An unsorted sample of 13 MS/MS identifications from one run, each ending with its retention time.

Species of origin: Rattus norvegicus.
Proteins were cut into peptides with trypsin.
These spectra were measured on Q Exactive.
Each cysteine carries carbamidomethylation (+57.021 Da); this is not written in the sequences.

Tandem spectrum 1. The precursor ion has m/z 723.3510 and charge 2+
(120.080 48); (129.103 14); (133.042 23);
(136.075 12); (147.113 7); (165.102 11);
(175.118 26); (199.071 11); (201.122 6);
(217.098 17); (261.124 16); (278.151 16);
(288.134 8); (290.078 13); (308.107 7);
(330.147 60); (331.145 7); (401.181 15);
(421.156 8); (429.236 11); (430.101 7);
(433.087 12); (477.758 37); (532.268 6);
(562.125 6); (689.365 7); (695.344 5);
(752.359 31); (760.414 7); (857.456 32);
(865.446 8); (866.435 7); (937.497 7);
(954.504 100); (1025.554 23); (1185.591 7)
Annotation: 954.504 = y8, 120.080 = imm F, 477.758 = y8++, 857.456 = y7, 175.118 = y1, 1025.554 = y9, 133.042 = imm C(cam), 261.124 = b2, 136.075 = imm Y, 429.236 = y7++, 421.156 = b3, 689.365 = y5, 937.497 = y8-NH3, 1185.591 = y10, 760.414 = y6, 308.107 = internal FC
Interpretation: (ac)-AFCAPPAYLTHR - 0.99
Elution time: 79.4 minutes

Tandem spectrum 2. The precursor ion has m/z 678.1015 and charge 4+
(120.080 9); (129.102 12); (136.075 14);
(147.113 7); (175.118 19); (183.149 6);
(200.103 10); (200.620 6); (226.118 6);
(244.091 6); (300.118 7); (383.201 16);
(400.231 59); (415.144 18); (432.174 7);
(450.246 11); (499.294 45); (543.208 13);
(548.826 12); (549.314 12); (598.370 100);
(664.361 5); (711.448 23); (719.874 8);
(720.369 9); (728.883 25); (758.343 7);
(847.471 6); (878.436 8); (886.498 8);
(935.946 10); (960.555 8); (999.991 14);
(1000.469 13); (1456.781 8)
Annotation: 598.370 = y5, 400.231 = y3, 499.294 = y4, 728.883 = b13++, 711.448 = y6, 175.118 = y1, 415.144 = internal PSDD, 383.201 = y3-NH3, 999.991 = b18++, 543.208 = internal PSDDQ, 549.314 = b5, 450.246 = b4, 200.103 = b2, 935.946 = b17++, 720.369 = b13-NH3++, 719.874 = b13-H2O++, 1456.781 = b13, 878.436 = b16++, 960.555 = b9, 300.118 = internal PSD, 244.091 = internal DQ, 847.471 = b8, 226.118 = internal PQ, 200.620 = y3++, 664.361 = b12++
Interpretation: AQLHVQGLLHETEPSDDQIVVPQR - 0.99
Elution time: 76.1 minutes

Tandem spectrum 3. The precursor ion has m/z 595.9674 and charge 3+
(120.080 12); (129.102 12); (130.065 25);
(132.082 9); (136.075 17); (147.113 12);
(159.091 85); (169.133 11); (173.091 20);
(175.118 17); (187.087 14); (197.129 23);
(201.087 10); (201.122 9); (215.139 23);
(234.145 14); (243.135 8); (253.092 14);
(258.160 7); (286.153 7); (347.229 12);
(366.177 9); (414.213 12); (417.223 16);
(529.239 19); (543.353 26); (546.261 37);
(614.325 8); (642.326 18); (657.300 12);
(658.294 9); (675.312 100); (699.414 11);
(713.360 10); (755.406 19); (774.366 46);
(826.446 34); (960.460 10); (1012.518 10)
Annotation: 675.312 = y5, 159.091 = imm W, 774.366 = y6, 546.261 = y4, 826.446 = b7, 529.239 = b4, 755.406 = b6, 642.326 = b5, 136.075 = imm Y, 175.118 = y1, 417.223 = y3, 253.092 = internal HD, 657.300 = y5-H2O, 414.213 = b3, 960.460 = y7, 1012.518 = b8, 366.177 = internal LHD, 614.325 = a5, 286.153 = y2-NH3
Interpretation: YLHDLLAWVEENQR - 0.99
Elution time: 100.7 minutes

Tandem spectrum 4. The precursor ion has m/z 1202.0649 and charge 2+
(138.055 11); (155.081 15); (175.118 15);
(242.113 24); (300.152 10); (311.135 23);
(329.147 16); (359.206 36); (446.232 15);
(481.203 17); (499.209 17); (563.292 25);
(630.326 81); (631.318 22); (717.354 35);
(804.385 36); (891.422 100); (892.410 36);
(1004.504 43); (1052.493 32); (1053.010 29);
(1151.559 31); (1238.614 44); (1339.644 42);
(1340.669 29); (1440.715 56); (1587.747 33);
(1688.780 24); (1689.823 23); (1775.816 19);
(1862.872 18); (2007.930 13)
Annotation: 891.422 = y9, 630.326 = y6, 1440.715 = y14, 1238.614 = y12, 1004.504 = y10, 1339.644 = y13, 359.206 = y3, 804.385 = y8, 717.354 = y7, 1587.747 = y15, 1052.493 = y21++, 1151.559 = y11, 1688.780 = y16, 242.113 = internal PGS, 1775.816 = y17, 1862.872 = y18, 329.147 = internal PGSS, 155.081 = internal PG, 175.118 = y1, 446.232 = y4, 300.152 = b3
Interpretation: ADLPGSSSTFTTSFISSSPSSPSR - 0.99
Elution time: 83.7 minutes

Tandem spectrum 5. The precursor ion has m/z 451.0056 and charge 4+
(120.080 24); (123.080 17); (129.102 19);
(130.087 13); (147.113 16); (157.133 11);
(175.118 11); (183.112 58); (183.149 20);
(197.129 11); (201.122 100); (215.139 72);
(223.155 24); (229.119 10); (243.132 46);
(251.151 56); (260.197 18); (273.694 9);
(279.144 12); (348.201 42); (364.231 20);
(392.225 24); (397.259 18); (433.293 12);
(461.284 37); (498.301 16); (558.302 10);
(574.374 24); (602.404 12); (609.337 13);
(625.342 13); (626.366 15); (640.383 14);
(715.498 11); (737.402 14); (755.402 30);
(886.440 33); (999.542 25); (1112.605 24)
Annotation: 215.139 = a2, 243.132 = b2, 348.201 = internal PLH, 461.284 = internal PLHL, 886.440 = y7, 755.402 = y6, 999.542 = y8, 1112.605 = y9, 574.374 = internal PLHLL, 129.102 = y1-H2O, 397.259 = y3, 260.197 = y2, 147.113 = y1, 498.301 = y4, 626.366 = y5, 737.402 = y6-H2O, 625.342 = y10++, 130.087 = y1-NH3, 609.337 = y5-NH3
Interpretation: IEVPLHLLMEQTHLK - 0.99
Elution time: 94.6 minutes

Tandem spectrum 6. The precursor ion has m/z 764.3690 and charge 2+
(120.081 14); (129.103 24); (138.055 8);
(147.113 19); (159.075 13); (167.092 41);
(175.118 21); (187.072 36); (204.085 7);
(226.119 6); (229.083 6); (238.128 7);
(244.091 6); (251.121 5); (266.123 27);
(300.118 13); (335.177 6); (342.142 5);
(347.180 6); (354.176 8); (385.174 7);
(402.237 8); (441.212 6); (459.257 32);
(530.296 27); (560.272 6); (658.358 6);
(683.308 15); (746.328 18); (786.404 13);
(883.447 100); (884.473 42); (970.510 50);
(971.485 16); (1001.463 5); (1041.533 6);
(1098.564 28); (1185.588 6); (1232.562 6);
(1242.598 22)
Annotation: 883.447 = y10, 970.510 = y11, 187.072 = b2, 459.257 = y5, 1098.564 = y13, 530.296 = y6, 129.103 = y1-H2O, 1242.598 = y15, 147.113 = y1, 159.075 = a2, 786.404 = y9, 402.237 = y4, 354.176 = internal PGAQ, 1041.533 = y12, 1185.588 = y14, 658.358 = y7, 226.119 = internal PGA
Interpretation: GEVGSGASPGAQAGPSAK - 0.99
Elution time: 34.6 minutes

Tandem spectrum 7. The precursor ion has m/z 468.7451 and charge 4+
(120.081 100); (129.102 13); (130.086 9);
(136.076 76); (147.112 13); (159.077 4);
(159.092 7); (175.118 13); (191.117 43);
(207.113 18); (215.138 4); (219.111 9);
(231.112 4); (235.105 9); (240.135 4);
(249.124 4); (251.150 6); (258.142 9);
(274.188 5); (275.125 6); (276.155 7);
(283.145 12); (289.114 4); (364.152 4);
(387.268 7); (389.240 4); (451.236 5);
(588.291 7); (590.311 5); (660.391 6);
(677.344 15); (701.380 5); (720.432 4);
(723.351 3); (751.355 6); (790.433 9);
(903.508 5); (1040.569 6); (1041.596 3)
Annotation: 120.081 = imm F, 136.076 = imm Y, 191.117 = a2, 207.113 = internal YA-CO, 677.344 = y6, 147.112 = y1, 129.102 = y1-H2O, 790.433 = y7, 219.111 = b2, 130.086 = y1-NH3, 258.142 = y2-H2O, 235.105 = internal YA, 276.155 = y2, 251.150 = internal LH, 1040.569 = y9, 275.125 = internal HH, 903.508 = y8, 701.380 = y12-H2O++, 590.311 = y5, 389.240 = y3, 289.114 = internal SSN, 364.152 = internal YAE
Interpretation: AFYAELHHIISSNLEK - 0.99
Elution time: 84.9 minutes

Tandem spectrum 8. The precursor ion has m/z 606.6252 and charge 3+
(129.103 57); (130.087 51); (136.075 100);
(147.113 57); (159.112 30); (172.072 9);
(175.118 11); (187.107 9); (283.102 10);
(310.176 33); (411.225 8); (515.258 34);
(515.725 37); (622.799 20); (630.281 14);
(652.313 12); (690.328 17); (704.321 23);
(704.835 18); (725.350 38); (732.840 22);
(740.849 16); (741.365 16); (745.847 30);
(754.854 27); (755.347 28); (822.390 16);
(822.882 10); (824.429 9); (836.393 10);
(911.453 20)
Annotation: 136.075 = imm Y, 129.103 = y1-H2O, 147.113 = y1, 130.087 = y1-NH3, 515.725 = b9++, 515.258 = b5, 310.176 = y2, 745.847 = b13-H2O++, 159.112 = a2, 754.854 = b13++, 704.321 = b12++, 622.799 = b11++, 630.281 = b6, 652.313 = y10++, 836.393 = b14++, 187.107 = b2, 411.225 = y3
Interpretation: SVGRDDREDITYTYK - 0.99
Elution time: 45.5 minutes

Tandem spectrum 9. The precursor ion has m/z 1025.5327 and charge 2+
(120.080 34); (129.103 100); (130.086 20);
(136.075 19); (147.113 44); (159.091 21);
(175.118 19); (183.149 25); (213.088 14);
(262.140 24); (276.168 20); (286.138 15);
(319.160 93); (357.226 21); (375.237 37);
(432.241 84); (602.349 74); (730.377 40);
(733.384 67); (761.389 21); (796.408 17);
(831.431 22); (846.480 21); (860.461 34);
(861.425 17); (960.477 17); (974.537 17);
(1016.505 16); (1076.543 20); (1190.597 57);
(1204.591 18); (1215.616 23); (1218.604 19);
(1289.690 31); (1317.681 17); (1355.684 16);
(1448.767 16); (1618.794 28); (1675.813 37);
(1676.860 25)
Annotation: 129.103 = y1-H2O, 319.160 = y3, 432.241 = y4, 602.349 = y6, 733.384 = y7, 1190.597 = y11, 147.113 = y1, 1675.813 = y17, 375.237 = b3, 120.080 = imm F, 860.461 = b9, 1289.690 = y12, 1618.794 = b16, 262.140 = y2, 761.389 = b8, 846.480 = y8, 357.226 = b3-H2O, 276.168 = b2, 1076.543 = b11, 130.086 = y1-NH3, 1204.591 = b12, 974.537 = y9, 1317.681 = b13, 286.138 = internal LGD
Interpretation: KFVGGSGQVSEQIMGLLGDK - 0.99
Elution time: 95.5 minutes

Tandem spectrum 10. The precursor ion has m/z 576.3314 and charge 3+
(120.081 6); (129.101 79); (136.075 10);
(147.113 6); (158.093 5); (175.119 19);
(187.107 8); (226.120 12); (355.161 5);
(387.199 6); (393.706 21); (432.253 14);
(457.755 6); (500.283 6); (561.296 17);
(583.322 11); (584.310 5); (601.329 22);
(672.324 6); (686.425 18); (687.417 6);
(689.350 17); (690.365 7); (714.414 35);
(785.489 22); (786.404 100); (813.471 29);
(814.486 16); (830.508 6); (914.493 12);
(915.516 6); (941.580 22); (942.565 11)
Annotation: 786.404 = y7, 714.414 = b6, 813.471 = b7, 601.329 = b5, 941.580 = b8, 785.489 = a7, 393.706 = y7++, 175.119 = y1, 689.350 = y6, 561.296 = y5, 432.253 = y4, 226.120 = internal PQ, 914.493 = y8, 583.322 = b5-H2O, 457.755 = y8++, 387.199 = b3, 500.283 = b4, 672.324 = y6-NH3, 158.093 = y1-NH3, 584.310 = b5-NH3, 355.161 = internal PQE
Interpretation: RTEITIVKPQESGLR - 0.99
Elution time: 56.4 minutes

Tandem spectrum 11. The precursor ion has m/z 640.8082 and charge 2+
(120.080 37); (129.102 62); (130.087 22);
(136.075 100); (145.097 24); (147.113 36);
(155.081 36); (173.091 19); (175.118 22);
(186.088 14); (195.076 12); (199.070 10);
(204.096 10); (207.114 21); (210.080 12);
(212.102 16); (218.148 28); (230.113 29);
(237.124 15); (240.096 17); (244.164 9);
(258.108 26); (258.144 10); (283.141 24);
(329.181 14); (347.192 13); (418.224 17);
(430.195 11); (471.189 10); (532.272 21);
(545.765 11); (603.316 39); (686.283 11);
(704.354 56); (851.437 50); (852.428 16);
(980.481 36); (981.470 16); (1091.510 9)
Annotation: 129.102 = y1-H2O, 704.354 = y7, 851.437 = y8, 603.316 = y6, 120.080 = imm F, 147.113 = y1, 980.481 = y9, 155.081 = b2-H2O, 230.113 = internal TQ, 218.148 = y2, 258.108 = internal QE, 145.097 = a2, 283.141 = b3-H2O, 130.087 = y1-NH3, 532.272 = y5, 173.091 = b2, 418.224 = y4, 240.096 = internal QE-H2O, 212.102 = internal TQ-H2O, 186.088 = internal AN, 329.181 = y3-H2O, 347.192 = y3, 430.195 = b4, 545.765 = y10-H2O++, 1091.510 = y10-NH3
Interpretation: ATQEFTANAEAK - 0.99
Elution time: 40.4 minutes

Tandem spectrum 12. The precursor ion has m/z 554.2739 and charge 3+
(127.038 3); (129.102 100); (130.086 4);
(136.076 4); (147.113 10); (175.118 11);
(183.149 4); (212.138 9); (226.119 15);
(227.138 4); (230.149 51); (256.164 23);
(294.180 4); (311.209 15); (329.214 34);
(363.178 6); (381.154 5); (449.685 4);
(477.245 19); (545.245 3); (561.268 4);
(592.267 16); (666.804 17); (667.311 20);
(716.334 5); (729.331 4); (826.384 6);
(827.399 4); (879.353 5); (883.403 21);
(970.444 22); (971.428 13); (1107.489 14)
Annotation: 230.149 = b2, 329.214 = b3, 970.444 = y10, 883.403 = y9, 667.311 = y13++ isotope, 477.245 = y5, 666.804 = y13++, 592.267 = y6, 226.119 = internal PQ, 311.209 = b3-H2O, 1107.489 = y11, 175.118 = y1, 212.138 = b2-H2O, 363.178 = internal PQH, 826.384 = y8, 716.334 = y14++, 729.331 = y7, 545.245 = y11-H2O++
Interpretation: TKVPQHSGPHDTSGGR - 0.99
Elution time: 22.2 minutes

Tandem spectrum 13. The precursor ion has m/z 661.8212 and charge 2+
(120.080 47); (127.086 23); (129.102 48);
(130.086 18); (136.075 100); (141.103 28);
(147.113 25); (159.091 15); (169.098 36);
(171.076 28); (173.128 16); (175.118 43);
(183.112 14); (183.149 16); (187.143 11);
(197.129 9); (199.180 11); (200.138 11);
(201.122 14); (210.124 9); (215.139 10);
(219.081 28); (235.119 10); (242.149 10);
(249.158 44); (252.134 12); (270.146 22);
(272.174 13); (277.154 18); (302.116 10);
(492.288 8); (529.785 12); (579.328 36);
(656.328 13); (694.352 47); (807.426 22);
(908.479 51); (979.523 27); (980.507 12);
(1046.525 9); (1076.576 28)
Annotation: 908.479 = y8, 694.352 = y6, 120.080 = imm F, 175.118 = y1, 579.328 = y5, 1076.576 = y10, 219.081 = a2, 979.523 = y9, 270.146 = internal PAT, 807.426 = y7, 529.785 = y10-H2O++, 252.134 = internal PAT-H2O, 492.288 = y4
Interpretation: DMPATIDSVFAR - 0.99
Elution time: 89.5 minutes